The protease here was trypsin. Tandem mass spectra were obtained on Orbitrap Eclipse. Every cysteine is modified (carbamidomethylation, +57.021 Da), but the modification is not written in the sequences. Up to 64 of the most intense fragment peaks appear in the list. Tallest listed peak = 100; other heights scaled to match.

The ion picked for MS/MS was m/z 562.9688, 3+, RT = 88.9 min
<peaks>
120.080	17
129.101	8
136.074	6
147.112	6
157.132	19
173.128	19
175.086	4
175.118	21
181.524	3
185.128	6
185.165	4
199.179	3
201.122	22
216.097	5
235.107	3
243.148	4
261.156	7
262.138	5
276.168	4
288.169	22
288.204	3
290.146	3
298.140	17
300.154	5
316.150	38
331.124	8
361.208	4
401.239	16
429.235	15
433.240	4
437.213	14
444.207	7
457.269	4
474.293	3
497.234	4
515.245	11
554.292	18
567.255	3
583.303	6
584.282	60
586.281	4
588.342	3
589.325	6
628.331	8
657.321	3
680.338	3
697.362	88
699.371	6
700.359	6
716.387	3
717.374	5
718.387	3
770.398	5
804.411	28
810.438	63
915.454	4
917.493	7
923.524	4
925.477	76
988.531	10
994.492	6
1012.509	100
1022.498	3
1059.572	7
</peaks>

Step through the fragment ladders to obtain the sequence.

Neutral mass 1685.885 Da (precursor m/z 562.9688, 3+).

Here is the y series, read from the C-terminus and starting from water plus a proton (19.018):
y1 147.112: +128.094 = K
y2 262.138: +115.026 = possibly D
y3 361.208: +99.070 = V
y4 474.293: +113.085 = L/I
y5 589.325: +115.032 = D
y6 717.374: +128.049 = Q
y7 804.411: +87.037 = S
y8 917.493: +113.082 = L/I
y9 988.531: +71.038 = A
y10 1059.572: +71.041 = A
The gap from the last y ion to the whole peptide (MH+) is 627.32, which corresponds to a stretch of undetermined residues

b series, N-terminal residue first, counted from a proton (1.007):
b2 185.128: +184.121 = possibly A + L/I (order not shown)
b3 300.154: +115.026 = D
b5 515.245: +215.091 = possibly N + T, or Q + S (order not shown)
b6 628.331: +113.086 = L/I
b7 699.371: +71.040 = A
b8 770.398: +71.027 = A

From these steps alone: <gap 184.121>D<gap 215.091>LAALSQDLV<gap 115.026>K. Mass does not tell L from I, so L stands for either.

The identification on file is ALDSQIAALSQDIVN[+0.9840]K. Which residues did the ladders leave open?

AL accounts for the 184.121 gap (calc. 184.121).
SQ accounts for the 215.091 gap (calc. 215.091).
N[+0.9840] accounts for the 115.026 gap (calc. 115.027).
Peptide mass: 1685.884 Da (calculated).

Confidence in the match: 0.95
Ion assignments:
y1	147.112
y2	262.138
y3	361.208
y4	474.293
y5	589.325
y6	717.374
y7	804.411
y8	917.493
y9	988.531
y10	1059.572
b2	185.128
b3	300.154
b5	515.245
b6	628.331
b7	699.371
b8	770.398
y1-H2O	129.101
y4-NH3	457.269
y6-NH3	700.359
b5-H2O	497.234
a2	157.132